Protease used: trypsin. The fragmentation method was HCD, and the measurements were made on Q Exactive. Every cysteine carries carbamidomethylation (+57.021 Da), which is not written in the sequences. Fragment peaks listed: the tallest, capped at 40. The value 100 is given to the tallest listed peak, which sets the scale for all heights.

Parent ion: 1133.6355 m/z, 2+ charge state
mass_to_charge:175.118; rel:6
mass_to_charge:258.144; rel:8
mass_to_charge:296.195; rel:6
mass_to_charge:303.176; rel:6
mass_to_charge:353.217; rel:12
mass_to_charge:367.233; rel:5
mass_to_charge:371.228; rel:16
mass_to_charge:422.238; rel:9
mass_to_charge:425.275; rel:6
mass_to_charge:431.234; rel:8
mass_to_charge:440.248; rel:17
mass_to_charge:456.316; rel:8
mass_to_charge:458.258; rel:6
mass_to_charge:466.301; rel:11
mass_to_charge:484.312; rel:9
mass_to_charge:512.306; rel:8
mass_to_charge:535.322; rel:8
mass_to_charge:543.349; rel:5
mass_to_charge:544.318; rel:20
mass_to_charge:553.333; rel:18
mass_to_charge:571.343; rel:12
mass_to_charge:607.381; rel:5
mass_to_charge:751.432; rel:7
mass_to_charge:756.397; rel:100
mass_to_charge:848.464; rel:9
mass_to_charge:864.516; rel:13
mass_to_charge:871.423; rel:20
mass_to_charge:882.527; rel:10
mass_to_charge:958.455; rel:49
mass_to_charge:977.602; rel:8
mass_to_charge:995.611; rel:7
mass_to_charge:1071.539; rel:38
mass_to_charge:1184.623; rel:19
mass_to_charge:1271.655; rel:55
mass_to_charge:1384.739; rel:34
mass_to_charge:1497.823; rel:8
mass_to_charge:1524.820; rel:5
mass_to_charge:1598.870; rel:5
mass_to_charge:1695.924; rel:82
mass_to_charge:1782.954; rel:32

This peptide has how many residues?
The peptide is 21 residues long.

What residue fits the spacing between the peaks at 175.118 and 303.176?
The separation is 128.058, consistent with glutamine (Q) at residue mass 128.059.

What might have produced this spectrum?
LTVGLSPTLLSLLSDPDLQQR (confidence 99%)

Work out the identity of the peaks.
| m/z | ion |
|---|---|
| 175.12 | y1 |
| 303.18 | y2 |
| 431.23 | y3 |
| 544.32 | y4 |
| 756.40 | y6 |
| 871.42 | y7 |
| 958.46 | y8 |
| 1071.54 | y9 |
| 1184.62 | y10 |
| 1271.66 | y11 |
| 1384.74 | y12 |
| 1497.82 | y13 |
| 1598.87 | y14 |
| 1695.92 | y15 |
| 848.46 | y15++ |
| 1782.95 | y16 |
| 371.23 | b4 |
| 484.31 | b5 |
| 571.34 | b6 |
| 882.53 | b9 |
| 995.61 | b10 |
| 296.20 | b3-H2O |
| 353.22 | b4-H2O |
| 466.30 | b5-H2O |
| 553.33 | b6-H2O |
| 751.43 | b8-H2O |
| 864.52 | b9-H2O |
| 977.60 | b10-H2O |
| 456.32 | a5 |
| 543.35 | a6 |
| 258.14 | int. TVG |
| 425.28 | int. PTLL |
| 512.31 | int. PTLLS |

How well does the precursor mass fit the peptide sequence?
The expected m/z is 1133.6363, making the error -0.7 ppm.

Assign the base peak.
It is y6 at m/z 756.397: the last 6 residues (PDLQQR), charge 1+.

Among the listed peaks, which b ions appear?
b4, b5, b6, b9 and b10.